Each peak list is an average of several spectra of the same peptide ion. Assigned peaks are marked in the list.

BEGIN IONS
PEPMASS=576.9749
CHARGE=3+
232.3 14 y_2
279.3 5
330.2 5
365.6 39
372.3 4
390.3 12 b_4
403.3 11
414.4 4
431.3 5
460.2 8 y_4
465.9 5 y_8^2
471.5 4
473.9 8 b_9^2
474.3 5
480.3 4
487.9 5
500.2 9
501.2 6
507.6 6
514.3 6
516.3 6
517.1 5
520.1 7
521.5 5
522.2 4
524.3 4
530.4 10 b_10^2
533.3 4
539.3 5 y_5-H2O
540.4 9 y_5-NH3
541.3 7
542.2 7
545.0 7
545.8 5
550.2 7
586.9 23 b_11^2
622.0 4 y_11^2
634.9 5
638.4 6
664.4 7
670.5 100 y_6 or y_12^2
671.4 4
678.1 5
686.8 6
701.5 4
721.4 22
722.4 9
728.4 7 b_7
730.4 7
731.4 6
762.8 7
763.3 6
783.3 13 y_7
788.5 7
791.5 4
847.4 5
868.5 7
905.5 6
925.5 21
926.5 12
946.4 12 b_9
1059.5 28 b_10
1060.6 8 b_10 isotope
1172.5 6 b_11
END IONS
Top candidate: GFGQPQLAM(+15.99)ILPLDGR - 99%
Modified residues: oxidation on M9
Calculated monoisotopic mass: 1727.9029 Da
Cleavages seen: 9 of 15
Protein's organism: Escherichia coli

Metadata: The sample material stems from Escherichia coli. Fragmentation mode: CID. Expect fragment mass errors of up to 0.5 m/z.